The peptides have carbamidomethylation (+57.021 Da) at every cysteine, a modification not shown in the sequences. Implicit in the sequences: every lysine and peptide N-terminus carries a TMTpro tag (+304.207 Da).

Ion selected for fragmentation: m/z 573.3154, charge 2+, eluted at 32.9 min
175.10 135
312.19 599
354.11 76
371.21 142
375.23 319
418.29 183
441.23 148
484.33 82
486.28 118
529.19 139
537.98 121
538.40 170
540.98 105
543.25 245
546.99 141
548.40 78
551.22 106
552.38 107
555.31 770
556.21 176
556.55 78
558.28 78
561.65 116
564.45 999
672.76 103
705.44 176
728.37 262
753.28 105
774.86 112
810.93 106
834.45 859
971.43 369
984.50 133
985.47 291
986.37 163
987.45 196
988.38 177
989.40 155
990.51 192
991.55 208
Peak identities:
* 175.10 = y1
* 312.19 = y2
* 418.29 = b1
* 441.23 = y3
* 486.28 = b6^2
* 548.40 = a3
* 558.28 = b3-H2O
* 564.45 = precursor-H2O^2
* 705.44 = b4
* 728.37 = y6
* 834.45 = b5
* 971.43 = b6
Plausible peptides: {"IGTEEHR": "probable"}
Mods: only the fixed ones
Chemical formula: C42[13C]7H81N13[15N]2O16
Calculated mass: 1144.6161 Da
Mass error: +0.1 ppm
Bond coverage: 4 of 6
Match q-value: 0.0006
Protein match: Uncharacterized protein (KY5_0694c, A0A291Q287)
Protein positions: 153-159
Taxon: Streptomyces formicae

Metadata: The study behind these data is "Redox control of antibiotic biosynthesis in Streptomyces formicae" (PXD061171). Species sampled: Streptomyces formicae. Sample details: material: whole-cell biomass; medium: SFM agar; time: 5 days growth. The proteins underwent trypsin digestion. Which instrument and fragmentation? Orbitrap Eclipse and CID. Expect fragment mass errors of up to 0.5 m/z.